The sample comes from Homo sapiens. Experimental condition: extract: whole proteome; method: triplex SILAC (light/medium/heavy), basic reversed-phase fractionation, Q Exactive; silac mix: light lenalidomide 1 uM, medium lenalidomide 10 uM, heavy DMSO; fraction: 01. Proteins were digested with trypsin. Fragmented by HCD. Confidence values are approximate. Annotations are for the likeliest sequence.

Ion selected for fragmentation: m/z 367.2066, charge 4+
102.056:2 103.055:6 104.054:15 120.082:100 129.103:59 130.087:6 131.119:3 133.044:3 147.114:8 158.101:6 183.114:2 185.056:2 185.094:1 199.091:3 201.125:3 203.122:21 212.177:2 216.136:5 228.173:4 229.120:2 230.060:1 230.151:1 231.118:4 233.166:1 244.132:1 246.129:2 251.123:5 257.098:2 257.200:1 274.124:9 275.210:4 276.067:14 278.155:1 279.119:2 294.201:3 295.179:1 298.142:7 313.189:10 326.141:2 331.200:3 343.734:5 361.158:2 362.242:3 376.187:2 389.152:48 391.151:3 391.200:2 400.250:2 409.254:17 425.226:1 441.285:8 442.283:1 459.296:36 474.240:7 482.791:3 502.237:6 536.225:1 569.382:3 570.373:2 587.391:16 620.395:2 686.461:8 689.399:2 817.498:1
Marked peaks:
147.114 → y1 +K
275.210 → y2 +K
362.242 → y3 +S
459.296 → y4 +P
230.151 → y4²⁺
587.391 → y5 +K
294.201 → y5²⁺
686.461 → y6 +V
343.734 → y6²⁺
817.498 → y7 +M
409.254 → y7²⁺
482.791 → y8²⁺ +F
274.124 → b2 +LC(cam)
389.152 → b3 +D
502.237 → b4 +L
129.103 → y1-H2O
130.087 → y1-NH3
257.200 → y2-H2O
441.285 → y4-H2O
569.382 → y5-H2O
400.250 → y7-H2O²⁺
246.129 → a2
361.158 → a3
474.240 → a4
185.094 → int(PS)
201.125 → int(DL-CO)
203.122 → int(MV-CO)
216.136 → int(SK)
228.173 → int(VK)
229.120 → int(DL)
231.118 → int(MV)
251.123 → int(FM-CO)
276.067 → int(C(cam)D)
279.119 → int(FM)
295.179 → int(KPS-H2O)
313.189 → int(KPS)
376.187 → int(DLF)
536.225 → int(C(cam)DLF)
104.054 → M immonium
120.082 → F immonium
133.044 → C(cam) immonium
Interpretation: LC(cam)DLFMVKPSKK - 0.99
Monoisotopic mass: 1464.7833 Da
Share of listed intensity explained: 89%
Cleavages seen: 10 of 11
Source protein: Protein polybromo-1 (PBRM1, Q86U86)
Location: 542-553
Order not fixed by the main ion series: L1-C2